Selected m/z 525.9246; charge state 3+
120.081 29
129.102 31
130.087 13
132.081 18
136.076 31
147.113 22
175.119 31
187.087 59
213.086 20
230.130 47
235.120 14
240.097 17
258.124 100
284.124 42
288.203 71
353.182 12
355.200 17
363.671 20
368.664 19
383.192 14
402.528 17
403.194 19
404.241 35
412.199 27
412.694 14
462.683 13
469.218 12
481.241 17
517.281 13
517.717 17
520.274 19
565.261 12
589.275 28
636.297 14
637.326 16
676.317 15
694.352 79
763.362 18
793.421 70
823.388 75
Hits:
- QELPDAVPHGEMPR [highly likely, 90%]
Molecular formula: C67H106N20O22S
Calculated monoisotopic mass: 1574.7511 Da
Precursor error: +0.5 ppm
Matched intensity: 28%
Cleavages seen: 5 of 13
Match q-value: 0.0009
Protein: DNA replication licensing factor MCM5 (MCM5, P33992)
Location: 230-243
Taxon: Homo sapiens
Observed mass: 1574.752 Da
Termini: one end was not made by the enzyme
Stretches of unproven order: Q1-L3, P4-V7, G10-P13
What each peak is:
| m/z | ion |
|---|---|
| 175.12 | y1 |
| 240.10 | b2-18 |
| 284.12 | int. PDA |
| 353.18 | b3-18 |
| 363.67 | y6^2+ |
| 383.19 | int. PDAV |
| 402.53 | y11^3+ |
| 403.19 | y7-18^2+ |
| 412.20 | y7^2+ |
| 565.26 | b5-18 |
| 589.28 | y5 |
| 636.30 | b6-18 |
| 823.39 | y7 |

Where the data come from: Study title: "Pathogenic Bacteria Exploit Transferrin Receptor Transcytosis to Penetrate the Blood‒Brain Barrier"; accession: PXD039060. The sample was prepared from Homo sapiens. Sample conditions: strain: HBMEC (human brain microvascular endothelial cells). enzyme=trypsin. MS/MS on Q Exactive HF, fragmentation by HCD.